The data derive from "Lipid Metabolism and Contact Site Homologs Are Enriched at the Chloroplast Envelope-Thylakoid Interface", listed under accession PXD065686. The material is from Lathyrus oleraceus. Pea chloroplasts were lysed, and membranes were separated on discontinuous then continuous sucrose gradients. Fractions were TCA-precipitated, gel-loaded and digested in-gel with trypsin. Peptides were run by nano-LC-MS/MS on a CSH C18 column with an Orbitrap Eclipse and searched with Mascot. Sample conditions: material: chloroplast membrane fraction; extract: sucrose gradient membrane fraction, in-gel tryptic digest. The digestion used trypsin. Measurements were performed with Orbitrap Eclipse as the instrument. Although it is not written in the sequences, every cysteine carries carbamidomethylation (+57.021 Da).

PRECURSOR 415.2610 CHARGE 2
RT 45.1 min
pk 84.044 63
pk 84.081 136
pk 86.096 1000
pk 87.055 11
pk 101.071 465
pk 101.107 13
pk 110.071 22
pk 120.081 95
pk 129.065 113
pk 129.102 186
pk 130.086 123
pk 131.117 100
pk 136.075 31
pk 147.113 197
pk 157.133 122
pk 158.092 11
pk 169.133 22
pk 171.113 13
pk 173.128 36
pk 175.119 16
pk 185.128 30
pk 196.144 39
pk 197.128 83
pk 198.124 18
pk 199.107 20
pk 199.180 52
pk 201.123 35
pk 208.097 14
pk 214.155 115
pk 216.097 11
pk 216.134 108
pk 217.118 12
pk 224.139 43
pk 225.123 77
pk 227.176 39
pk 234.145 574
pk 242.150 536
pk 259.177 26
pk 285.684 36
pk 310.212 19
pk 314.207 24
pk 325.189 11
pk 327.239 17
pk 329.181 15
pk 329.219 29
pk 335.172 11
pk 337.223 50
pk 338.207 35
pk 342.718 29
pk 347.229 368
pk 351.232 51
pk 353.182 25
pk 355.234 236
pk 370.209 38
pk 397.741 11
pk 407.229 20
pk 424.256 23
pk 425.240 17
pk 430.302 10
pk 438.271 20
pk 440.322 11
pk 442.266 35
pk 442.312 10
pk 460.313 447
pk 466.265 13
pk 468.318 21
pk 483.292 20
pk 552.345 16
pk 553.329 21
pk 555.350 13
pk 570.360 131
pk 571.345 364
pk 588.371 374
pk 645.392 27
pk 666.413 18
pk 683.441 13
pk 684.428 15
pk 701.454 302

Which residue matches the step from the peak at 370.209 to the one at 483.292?
A difference of 113.083 is observed; it matches leucine or isoleucine (L/I), residue mass 113.084.

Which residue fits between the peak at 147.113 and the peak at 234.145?
Delta = 87.032; match: serine (S) (residue mass 87.032).

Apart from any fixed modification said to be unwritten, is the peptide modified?
No, none.

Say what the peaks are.
* 86.096 = imm(L/I)
* 234.145 = y2
* 242.150 = b3
* 101.071 = a2
* 460.313 = y4
* 588.371 = y5
* 347.229 = y3
* 571.345 = y5-NH3
* 701.454 = y6
* 355.234 = internal-LQI
* 147.113 = y1
* 129.102 = y1-H2O
* 84.081 = imm(K-NH3)
* 570.360 = y5-H2O
* 130.086 = y1-NH3
* 157.133 = internal-AL-CO
* 214.155 = a3
* 129.065 = b2
* 216.134 = y2-H2O
* 84.044 = imm(Q-NH3)
* 199.180 = internal-IL-CO
* 351.232 = y6++
* 224.139 = b3-H2O
* 227.176 = internal-IL
* 370.209 = b4
* 285.684 = y5-H2O++
* 173.128 = internal-LS-CO
* 442.266 = internal-QILS
* 201.123 = internal-LS
* 185.128 = internal-AL
* 342.718 = y6-NH3++
* 329.219 = y3-H2O
* 353.182 = b4-NH3
* 314.207 = internal-ILS
* 468.318 = internal-LQIL
* 483.292 = b5
* 684.428 = y6-NH3
* 466.265 = b5-NH3
* 683.441 = y6-H2O
* 101.107 = imm(K)
* 217.118 = y2-NH3

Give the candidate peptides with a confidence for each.
GALQILSK [99%]